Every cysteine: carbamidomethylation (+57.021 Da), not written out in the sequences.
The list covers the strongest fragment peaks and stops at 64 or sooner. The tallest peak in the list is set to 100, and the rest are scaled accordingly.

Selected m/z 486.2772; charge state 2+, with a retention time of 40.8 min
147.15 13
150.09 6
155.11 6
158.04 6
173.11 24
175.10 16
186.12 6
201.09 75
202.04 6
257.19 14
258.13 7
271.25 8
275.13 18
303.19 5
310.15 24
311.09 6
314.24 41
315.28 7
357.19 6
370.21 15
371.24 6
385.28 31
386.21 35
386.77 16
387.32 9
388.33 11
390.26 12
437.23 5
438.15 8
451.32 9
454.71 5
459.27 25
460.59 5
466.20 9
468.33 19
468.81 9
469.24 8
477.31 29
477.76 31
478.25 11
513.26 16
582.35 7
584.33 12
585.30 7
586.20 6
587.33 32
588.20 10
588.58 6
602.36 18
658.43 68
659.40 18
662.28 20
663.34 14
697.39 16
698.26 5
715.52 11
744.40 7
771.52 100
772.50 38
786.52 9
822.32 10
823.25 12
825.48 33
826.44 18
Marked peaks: 147.15 y1 +K, 275.13 y2 +Q, 388.33 y3 +L, 459.27 y4 +A, 587.33 y5 +Q, 658.43 y6 +A, 771.52 y7 +L, 386.21 y7++, 201.09 b2 +AE, 314.24 b3 +L, 385.28 b4 +A, 513.26 b5 +Q, 584.33 b6 +A, 697.39 b7 +L, 825.48 b8 +Q, 257.19 y2-H2O, 370.21 y3-H2O, 173.11 a2, 357.19 a4, 477.76 parent-H2O++, 588.20 y5 13C, 659.40 y6 13C, 698.26 b7 13C, 772.50 y7 13C, 826.44 b8 13C
Best match: AELAQALQK
Confidence: 0.99
Modified residues: none | Calculated monoisotopic mass: 970.5447 Da | Precursor error: -5.0 ppm | Explained intensity: 64% | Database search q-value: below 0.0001 | Source protein: F-actin-capping protein subunit beta (AB1Y20_017676, A0AB34JP52) | Location: 265-273 | Neutral mass: 970.540 Da

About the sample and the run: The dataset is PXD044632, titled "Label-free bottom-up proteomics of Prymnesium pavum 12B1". This sample is of Prymnesium parvum origin. The sample: strain: 12B1; material: lyophilized cell pellet; extract: tryptic peptides (urea/SDS lysate). Digestion enzyme: trypsin. Acquisition details: instrument Orbitrap Fusion, fragmentation CID. Fragment m/z values are accurate only to about 0.5.